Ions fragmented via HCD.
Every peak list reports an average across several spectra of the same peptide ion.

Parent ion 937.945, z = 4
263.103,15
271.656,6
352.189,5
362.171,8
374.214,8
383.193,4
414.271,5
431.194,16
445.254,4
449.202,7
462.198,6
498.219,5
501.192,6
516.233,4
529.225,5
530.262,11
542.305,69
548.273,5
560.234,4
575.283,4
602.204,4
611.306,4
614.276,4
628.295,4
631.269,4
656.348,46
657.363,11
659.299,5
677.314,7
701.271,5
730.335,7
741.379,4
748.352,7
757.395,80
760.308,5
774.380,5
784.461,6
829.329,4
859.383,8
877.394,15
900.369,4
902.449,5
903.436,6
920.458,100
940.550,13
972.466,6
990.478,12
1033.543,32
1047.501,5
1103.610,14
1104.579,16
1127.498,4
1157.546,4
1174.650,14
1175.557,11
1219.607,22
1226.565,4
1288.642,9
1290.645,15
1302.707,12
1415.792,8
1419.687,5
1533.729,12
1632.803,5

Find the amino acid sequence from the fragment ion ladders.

With m/z 937.945 and charge 4+, the precursor has a neutral mass of 3747.751 Da.

y series, C-terminal end first, starting from the mass of water plus a proton (19.018):
y? 374.214: +355.196 = unidentified residues
y? 445.254: +71.040 = A
y? 542.305: +97.051 = P
y? 656.348: +114.043 = N
y? 757.395: +101.047 = T
y? 920.458: +163.063 = Y
y? 1033.543: +113.085 = L/I
y? 1104.579: +71.036 = A
y? 1219.607: +115.028 = D
y? 1290.645: +71.038 = A
y? 1419.687: +129.042 = E
y? 1533.729: +114.042 = N
y? 1632.803: +99.074 = V
What remains between the final y ion and the whole peptide (MH+)? 2115.96 = unidentified residues

b fragments, read from the N-terminus, starting with one proton (1.007):
b2 263.103: +262.096 = a gap that fits D + F, or M + M (order open)
b3 362.171: +99.068 = V
b4 449.202: +87.031 = S
b5 548.273: +99.071 = V
b6 677.314: +129.041 = E
b7 748.352: +71.038 = A
b8 877.394: +129.042 = E
b9 990.478: +113.084 = L/I
b10 1047.501: +57.023 = G
b11 1175.557: +128.056 = Q
b12 1288.642: +113.085 = L/I

Across the two ladders, b 1288.642 to the complement of y 1632.803: 828.32 = unidentified residues

Reading, N- to C-terminus: {262.096}VSVEAELGQL{828.32}VNEADALYTNPA{355.196} (unresolved stretches are given as masses). Read L as L or I.

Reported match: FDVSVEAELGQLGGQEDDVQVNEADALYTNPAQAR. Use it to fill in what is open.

Gap 262.096 -> FD (262.095)
Gap 828.32 -> GGQEDDVQ (828.325)
Gap 355.196 -> QAR (355.197)
Its calculated mass is 3747.750 Da, and the precursor gives 3747.751.

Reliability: very high
Assignments: y3+ at 374.214; y4+ at 445.254; y5+ at 542.305; y5++ at 271.656; y6+ at 656.348; y7+ at 757.395; y8+ at 920.458; y9+ at 1033.543; y10+ at 1104.579; y11+ at 1219.607; y12+ at 1290.645; y13+ at 1419.687; y14+ at 1533.729; y15+ at 1632.803; b2+ at 263.103; b3+ at 362.171; b4+ at 449.202; b5+ at 548.273; b6+ at 677.314; b7+ at 748.352; b8+ at 877.394; b9+ at 990.478; b10+ at 1047.501; b11+ at 1175.557; b12+ at 1288.642; y8-H2O+ at 902.449; y8-NH3+ at 903.436; b4-H2O+ at 431.194; b5-H2O+ at 530.262; b6-H2O+ at 659.299; b7-H2O+ at 730.335; b8-H2O+ at 859.383; b9-H2O+ at 972.466; b11-H2O+ at 1157.546; y6+ 13C at 657.363